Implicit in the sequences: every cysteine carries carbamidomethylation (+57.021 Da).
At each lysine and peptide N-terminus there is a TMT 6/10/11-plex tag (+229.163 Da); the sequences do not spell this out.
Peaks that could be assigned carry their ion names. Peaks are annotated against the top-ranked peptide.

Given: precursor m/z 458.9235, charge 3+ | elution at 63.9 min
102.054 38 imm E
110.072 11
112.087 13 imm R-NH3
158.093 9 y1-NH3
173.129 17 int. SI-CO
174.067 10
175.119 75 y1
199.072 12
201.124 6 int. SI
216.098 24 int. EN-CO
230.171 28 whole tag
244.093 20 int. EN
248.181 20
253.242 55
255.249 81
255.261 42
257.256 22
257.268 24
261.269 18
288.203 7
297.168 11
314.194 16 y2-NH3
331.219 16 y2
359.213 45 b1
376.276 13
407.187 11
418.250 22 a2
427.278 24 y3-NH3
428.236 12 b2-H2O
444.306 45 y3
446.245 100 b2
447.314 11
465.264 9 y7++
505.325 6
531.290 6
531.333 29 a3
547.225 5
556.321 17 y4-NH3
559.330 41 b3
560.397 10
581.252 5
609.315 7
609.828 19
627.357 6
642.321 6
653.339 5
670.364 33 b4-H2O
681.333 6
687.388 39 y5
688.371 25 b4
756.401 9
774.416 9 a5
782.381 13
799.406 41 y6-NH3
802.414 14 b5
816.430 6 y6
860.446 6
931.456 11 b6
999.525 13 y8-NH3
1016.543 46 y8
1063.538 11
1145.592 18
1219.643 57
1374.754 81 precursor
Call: ESIENEIRR
Confidence: almost certain, 99%
Mods: only the fixed ones | Elemental formula: C54[13C]4H100N17[15N]O20 | Calculated monoisotopic mass: 1373.7466 Da | Explained intensity: 63% | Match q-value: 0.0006 | From protein: Transitional endoplasmic reticulum ATPase (A0A3Q2CVW5) | Position in protein: 701-709 | Order taken from the database: none

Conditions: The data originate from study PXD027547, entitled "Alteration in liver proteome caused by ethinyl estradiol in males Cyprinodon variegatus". This one is from Cyprinodon variegatus. The protease here was trypsin. Data were collected on LTQ Orbitrap Elite.